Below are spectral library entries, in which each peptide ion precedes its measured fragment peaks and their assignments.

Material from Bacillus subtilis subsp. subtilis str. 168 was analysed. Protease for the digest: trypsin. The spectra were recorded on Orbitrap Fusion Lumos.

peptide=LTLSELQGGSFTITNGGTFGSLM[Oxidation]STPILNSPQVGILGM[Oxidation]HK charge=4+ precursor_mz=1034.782
- 120.081 [13] (F immonium)
- 178.279 [100]
- 187.144 [8] (a2)
- 215.139 [13] (b2)
- 310.213 [15] (b3-18)
- 330.166 [9] (internal LSE)
- 415.255 [8] (b4)
- 508.277 [10]
- 526.287 [13] (b5-18)
- 544.297 [10] (b5)
- 601.312 [8] (y5)
- 639.371 [11] (b6-18)
- 657.382 [18] (b6)
- 665.356 [14]
- 738.388 [10]
- 771.418 [16] (y7)
- 785.441 [22] (b7)
- 787.077 [8] (y22^3)
- 787.411 [21] (y22^3+i)
- 810.415 [9]
- 810.451 [35] (y15^2)
- 842.461 [9] (b8)
- 860.975 [15] (y16^2)
- 880.947 [11]
- 889.450 [8]
- 897.124 [8]
- 899.481 [16] (b9)
- 904.491 [16] (y17^2)
- 930.469 [9] (y27^3)
- 953.982 [10]
- 968.502 [10] (b10-18)
- 978.008 [27] (y18^2)
- 1026.022 [10]
- 1026.524 [25]
- 1026.776 [26]
- 1030.279 [12] (parent-18^4)
- 1030.530 [50] (parent-17^4)
- 1030.780 [88] (parent-17^4+i)
- 1031.030 [97] (parent-17^4+2i)
- 1078.066 [20] (y20^2)
- 1095.599 [22] (y10)
- 1106.577 [41] (y21^2)
- 1112.226 [18]
- 1118.563 [8]
- 1119.233 [11]
- 1180.112 [42] (y22^2)
- 1183.636 [8]
- 1200.578 [9]
- 1216.619 [15] (b12-18)
- 1231.138 [11]
- 1234.627 [13] (b12)
- 1256.156 [10]
- 1259.152 [9] (y24^2)
- 1264.632 [10]
- 1287.660 [23] (y25^2)
- 1296.675 [14] (y12)
- 1336.172 [8] (y26-17^2)
- 1344.676 [14] (y26^2)
- 1347.714 [13] (b13)
- 1348.720 [13] (b13+i)
- 1386.700 [9] (y27-17^2)
- 1395.200 [12] (y27^2)
- 1396.204 [22]
- 1619.891 [15] (y15)
Probability correct: 0.99

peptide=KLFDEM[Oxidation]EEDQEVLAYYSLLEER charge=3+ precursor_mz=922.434
- 175.119 [17] (y1)
- 178.279 [70]
- 178.284 [66]
- 194.676 [6]
- 201.124 [8] (internal SL)
- 244.092 [6] (internal DQ)
- 246.159 [7]
- 258.108 [9] (internal QE)
- 269.570 [6]
- 304.162 [23] (y2)
- 327.526 [6]
- 357.130 [6]
- 375.383 [7]
- 391.108 [7]
- 406.496 [7]
- 433.204 [38] (y3)
- 485.203 [9] (internal AYYS)
- 542.472 [6]
- 546.288 [36] (y4)
- 633.323 [9] (b5)
- 641.268 [20] (b10^2)
- 659.372 [30] (y5)
- 696.786 [11] (b11-18^2)
- 705.790 [57] (b11^2)
- 706.292 [66] (b11^2+i)
- 741.327 [13]
- 746.404 [56] (y6)
- 755.324 [39] (b12^2)
- 774.314 [7]
- 780.364 [14] (b6)
- 786.414 [8]
- 811.867 [34] (b13^2)
- 832.076 [8]
- 838.882 [15]
- 847.384 [51] (b14^2)
- 863.115 [12]
- 908.924 [9]
- 909.413 [10]
- 909.467 [81] (y7)
- 916.769 [19]
- 928.916 [22] (b15^2)
- 929.418 [28] (b15^2+i)
- 996.461 [9]
- 1010.951 [10]
- 1038.443 [12] (b8)
- 1054.463 [10]
- 1072.530 [96] (y8)
- 1088.113 [8]
- 1098.511 [8]
- 1102.005 [11]
- 1112.923 [10]
- 1143.567 [100] (y9)
- 1153.468 [8] (b9)
- 1167.552 [15]
- 1175.102 [7]
- 1256.652 [48] (y10)
- 1260.238 [8]
- 1282.529 [8]
- 1355.719 [12] (y11)
- 1410.573 [25] (b11)
- 1509.642 [20] (b12)
- 1622.725 [10] (b13)
- 1672.481 [8]
- 1690.413 [8]
Probability correct: 0.99